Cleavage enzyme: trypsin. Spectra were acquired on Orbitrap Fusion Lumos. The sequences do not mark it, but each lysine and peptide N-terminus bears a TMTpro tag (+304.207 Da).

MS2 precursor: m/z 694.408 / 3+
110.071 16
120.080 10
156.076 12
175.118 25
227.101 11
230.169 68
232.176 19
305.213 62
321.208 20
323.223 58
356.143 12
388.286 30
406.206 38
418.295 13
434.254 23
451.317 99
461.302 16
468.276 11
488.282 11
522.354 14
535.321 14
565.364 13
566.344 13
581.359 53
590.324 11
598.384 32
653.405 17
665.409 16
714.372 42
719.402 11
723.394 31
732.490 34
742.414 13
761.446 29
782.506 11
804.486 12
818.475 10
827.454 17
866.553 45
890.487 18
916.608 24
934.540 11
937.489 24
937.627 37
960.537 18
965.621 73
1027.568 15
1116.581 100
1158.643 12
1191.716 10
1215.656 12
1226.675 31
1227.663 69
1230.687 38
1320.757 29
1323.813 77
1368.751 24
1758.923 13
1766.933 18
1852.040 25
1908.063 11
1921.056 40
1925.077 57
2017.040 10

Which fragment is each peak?
451.317 → y1
598.384 → y2
761.446 → y3
890.487 → y4
1116.581 → y6
1215.656 → y7
434.254 → b1
866.553 → b2
965.621 → b3
1191.716 → b5
1320.757 → b6
742.414 → b7^2+
581.359 → y2-NH3
937.627 → a3
356.143 → PEE internal
120.080 → immonium F
305.213 → intact tag

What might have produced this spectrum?
1. EKVPEEYFK - 99%

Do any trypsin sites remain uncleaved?
1; cleavage was missed after K2.

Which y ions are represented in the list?
y1, y2, y3, y4, y6 and y7.

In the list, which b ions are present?
b1, b2, b3, b5, b6 and b7.